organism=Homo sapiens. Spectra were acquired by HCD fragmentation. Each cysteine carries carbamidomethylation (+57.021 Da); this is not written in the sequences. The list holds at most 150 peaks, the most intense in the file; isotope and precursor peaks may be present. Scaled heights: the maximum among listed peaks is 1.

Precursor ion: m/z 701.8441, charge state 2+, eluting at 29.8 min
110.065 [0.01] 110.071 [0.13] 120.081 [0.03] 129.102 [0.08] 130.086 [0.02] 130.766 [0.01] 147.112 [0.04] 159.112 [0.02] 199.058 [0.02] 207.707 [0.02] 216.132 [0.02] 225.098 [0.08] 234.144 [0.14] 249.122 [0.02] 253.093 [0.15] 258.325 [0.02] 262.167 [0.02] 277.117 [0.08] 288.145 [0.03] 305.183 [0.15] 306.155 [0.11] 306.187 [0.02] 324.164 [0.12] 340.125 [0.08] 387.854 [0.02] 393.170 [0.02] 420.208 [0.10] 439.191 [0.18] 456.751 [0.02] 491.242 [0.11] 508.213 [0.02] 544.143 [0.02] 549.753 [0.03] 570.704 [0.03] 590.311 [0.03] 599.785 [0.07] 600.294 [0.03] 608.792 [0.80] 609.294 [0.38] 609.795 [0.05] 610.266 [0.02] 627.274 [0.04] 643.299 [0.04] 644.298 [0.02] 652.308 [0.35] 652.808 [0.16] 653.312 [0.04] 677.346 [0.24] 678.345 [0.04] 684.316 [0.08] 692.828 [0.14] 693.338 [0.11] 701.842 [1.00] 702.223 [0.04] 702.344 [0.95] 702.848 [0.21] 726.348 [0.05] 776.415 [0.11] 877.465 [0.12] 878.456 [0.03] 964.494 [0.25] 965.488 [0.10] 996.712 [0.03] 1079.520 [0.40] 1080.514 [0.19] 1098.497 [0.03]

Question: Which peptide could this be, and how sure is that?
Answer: VSHDSTVSVADASK (99%)

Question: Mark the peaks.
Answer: 110.071 (imm(H)), 129.102 (y1-H2O), 130.086 (y1-NH3), 147.112 (y1), 159.112 (a2), 216.132 (y2-H2O), 225.098 (int(SH)), 234.144 (y2), 253.093 (int(HD)), 305.183 (y3), 306.155 (b3-H2O), 306.187 (y3 isotope), 324.164 (b3), 340.125 (int(SHD)), 420.208 (y4), 439.191 (b4), 491.242 (y5), 508.213 (b5-H2O), 549.753 (b11 2+), 590.311 (y6), 599.785 (y12-H2O 2+), 608.792 (y12 2+), 609.294 (y12 2+ isotope), 609.795 (y12 2+ 2nd isotope), 627.274 (b6), 643.299 (y13-H2O 2+), 652.308 (y13 2+), 652.808 (y13 2+ isotope), 653.312 (y13 2+ 2nd isotope), 677.346 (y7), 678.345 (y7 isotope), 692.828 (parent-H2O 2+), 701.842 (parent 2+), 702.344 (parent 2+ isotope), 702.848 (parent 2+ 2nd isotope), 726.348 (b7), 776.415 (y8), 877.465 (y9), 964.494 (y10), 1079.520 (y11), 1080.514 (y11 isotope), 1098.497 (b11)

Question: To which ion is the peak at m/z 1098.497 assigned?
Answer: The ion observed at m/z 1098.497 is b11. It represents the first 11 residues (VSHDSTVSVAD), charge 1+.

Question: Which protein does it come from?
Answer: Actin-related protein 2/3 complex subunit 1A (ARPC1A, Q92747), residues 222 to 235.

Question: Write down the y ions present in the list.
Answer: y1, y2, y3, y4, y5, y6, y7, y8, y9, y10, y11, y12 and y13.

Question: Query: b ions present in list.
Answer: b3, b4, b6, b7 and b11.